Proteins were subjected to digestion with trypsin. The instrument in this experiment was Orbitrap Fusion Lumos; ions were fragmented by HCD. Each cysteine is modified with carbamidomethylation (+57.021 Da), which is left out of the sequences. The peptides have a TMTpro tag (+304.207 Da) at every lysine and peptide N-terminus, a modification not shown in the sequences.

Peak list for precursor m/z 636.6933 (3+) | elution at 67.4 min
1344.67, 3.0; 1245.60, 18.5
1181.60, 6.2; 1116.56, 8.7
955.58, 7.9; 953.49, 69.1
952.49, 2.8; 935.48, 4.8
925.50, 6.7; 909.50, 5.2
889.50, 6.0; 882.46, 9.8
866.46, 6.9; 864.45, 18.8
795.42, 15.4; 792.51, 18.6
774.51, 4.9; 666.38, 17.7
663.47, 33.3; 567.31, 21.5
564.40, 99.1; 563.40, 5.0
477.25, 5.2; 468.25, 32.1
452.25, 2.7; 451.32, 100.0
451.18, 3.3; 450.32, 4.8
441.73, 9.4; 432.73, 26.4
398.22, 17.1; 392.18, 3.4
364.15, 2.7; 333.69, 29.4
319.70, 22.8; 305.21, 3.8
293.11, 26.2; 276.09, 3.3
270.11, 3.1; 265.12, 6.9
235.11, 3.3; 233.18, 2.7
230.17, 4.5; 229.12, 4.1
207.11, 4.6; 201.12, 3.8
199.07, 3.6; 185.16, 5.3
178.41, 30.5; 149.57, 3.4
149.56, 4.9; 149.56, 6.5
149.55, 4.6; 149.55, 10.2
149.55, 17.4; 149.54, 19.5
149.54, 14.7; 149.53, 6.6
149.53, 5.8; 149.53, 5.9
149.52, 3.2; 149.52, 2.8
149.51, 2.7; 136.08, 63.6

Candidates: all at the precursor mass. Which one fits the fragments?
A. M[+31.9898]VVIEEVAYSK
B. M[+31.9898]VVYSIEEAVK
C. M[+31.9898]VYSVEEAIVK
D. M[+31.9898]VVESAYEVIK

Answer: D
The b and y ion matches total 4 for A, 4 for B, 5 for C and 14 for D.

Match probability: 90%
Ion assignments:
y1	451.32
y2	564.40
b6	953.49
imm(Y)	136.08
y3	663.47
b1	468.25
int. YE	293.11
b2	567.31
b5-H2O	864.45
y4	792.51
b8	1245.60
b3	666.38
b4	795.42
b5	882.46
b7	1116.56
y5	955.58
int. YE-CO	265.12
a6	925.50
y4-H2O	774.51
b6-H2O	935.48
int. AY-CO	207.11
int. VE	229.12
int. VE-CO	201.12
whole tag	305.21
int. YEV	392.18
int. ESAY	451.18
int. AY	235.11
b9	1344.67
int. AYE	364.15